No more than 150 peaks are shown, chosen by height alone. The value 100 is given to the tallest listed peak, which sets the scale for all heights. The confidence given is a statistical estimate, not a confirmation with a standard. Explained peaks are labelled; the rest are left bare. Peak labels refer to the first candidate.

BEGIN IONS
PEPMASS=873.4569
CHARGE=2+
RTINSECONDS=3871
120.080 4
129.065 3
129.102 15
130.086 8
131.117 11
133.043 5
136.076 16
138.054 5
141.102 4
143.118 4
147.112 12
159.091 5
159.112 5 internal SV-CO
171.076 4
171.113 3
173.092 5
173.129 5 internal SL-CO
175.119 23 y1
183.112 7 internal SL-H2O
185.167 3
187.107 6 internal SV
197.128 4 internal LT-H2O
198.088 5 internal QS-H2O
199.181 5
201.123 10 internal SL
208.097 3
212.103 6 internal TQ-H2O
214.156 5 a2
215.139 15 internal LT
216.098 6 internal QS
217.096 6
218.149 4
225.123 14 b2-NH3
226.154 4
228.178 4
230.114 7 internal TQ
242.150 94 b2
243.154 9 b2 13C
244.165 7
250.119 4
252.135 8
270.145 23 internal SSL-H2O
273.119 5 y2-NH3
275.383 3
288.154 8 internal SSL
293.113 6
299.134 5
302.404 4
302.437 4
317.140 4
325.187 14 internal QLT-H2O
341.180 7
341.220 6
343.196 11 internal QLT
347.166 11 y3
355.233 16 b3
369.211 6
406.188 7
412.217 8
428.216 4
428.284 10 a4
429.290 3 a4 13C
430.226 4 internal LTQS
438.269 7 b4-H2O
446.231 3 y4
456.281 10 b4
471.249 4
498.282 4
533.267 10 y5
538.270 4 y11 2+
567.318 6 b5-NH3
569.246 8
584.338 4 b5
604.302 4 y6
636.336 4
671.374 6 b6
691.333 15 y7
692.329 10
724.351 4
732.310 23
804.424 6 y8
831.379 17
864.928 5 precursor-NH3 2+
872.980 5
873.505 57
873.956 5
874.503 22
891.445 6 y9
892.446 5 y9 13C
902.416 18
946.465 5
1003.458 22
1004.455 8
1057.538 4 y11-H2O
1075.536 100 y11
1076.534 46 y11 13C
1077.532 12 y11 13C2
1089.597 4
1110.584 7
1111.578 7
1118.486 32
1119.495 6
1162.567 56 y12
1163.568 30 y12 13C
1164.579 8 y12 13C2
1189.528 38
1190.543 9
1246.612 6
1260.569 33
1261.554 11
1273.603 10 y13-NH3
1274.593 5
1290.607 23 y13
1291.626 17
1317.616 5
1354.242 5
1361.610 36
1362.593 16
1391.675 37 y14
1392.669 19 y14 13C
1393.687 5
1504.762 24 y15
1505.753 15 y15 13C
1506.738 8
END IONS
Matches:
1. IQLTQSPSSLSASVGDR 99%
Chemical formula: C72H124N22O28 | Calculated mass: 1744.8955 Da | Precursor mass error: +2.1 ppm | Explained intensity: 54% | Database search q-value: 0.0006 | Precursor neutral mass: 1744.899 Da | Order taken from the database: I1-Q2, P7-S8, G15-D16

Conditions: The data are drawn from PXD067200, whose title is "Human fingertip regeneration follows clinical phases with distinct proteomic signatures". The sample originates from Homo sapiens. Conditions of this sample: material: wound fluid; clinical group: fingertip amputation wound; treatment: silicone finger cap. Digest: trypsin. For these measurements the instrument was Q Exactive HF.